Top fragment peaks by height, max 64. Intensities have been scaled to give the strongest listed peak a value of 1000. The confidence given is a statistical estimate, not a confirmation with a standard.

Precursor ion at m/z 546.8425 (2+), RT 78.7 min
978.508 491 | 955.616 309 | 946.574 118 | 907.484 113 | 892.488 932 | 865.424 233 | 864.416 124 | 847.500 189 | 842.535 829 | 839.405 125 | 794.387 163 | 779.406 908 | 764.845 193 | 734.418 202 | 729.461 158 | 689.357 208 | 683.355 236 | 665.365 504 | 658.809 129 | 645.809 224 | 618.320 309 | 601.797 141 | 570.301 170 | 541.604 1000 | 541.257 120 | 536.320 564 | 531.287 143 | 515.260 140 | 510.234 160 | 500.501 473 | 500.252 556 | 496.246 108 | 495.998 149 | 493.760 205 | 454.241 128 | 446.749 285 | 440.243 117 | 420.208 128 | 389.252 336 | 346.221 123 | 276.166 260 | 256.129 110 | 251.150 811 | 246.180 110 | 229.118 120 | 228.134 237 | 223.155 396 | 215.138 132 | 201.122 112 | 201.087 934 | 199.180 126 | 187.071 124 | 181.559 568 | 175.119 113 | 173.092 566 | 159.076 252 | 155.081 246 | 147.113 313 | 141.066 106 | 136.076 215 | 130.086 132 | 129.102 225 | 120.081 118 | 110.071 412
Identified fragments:
147.113,y1 +K
246.180,y2 +V
842.535,y7
955.616,y8 +L
251.150,b2 +HL
734.418,b6
847.500,b7 +L
946.574,b8 +V
129.102,y1-H2O
130.086,y1-NH3
346.221,b3-H2O
223.155,a2
110.071,imm(H)
ID: HLLLQELVK
Confidence: 99%
Modified residues: none
Elemental formula: C51H89N13O13
Bond coverage: 5 of 8
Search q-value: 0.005
Peptide ends: one end was not made by the enzyme
Order taken from the database: L3-E6

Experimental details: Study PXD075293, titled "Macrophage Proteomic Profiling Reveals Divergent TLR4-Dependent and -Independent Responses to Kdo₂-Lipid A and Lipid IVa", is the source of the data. The specimen is from Mus musculus. The sample: strain: immortalized bone-marrow-derived macrophages (iBMDM); material: cells; genotype: wild type; treatment: Pam3CSK4 priming then transfected Kdo2-lipid A (double stimulation); time: 6 h priming then 24 h transfection. Protease for the digest: trypsin. MS/MS on LTQ Orbitrap Elite, fragmentation by HCD.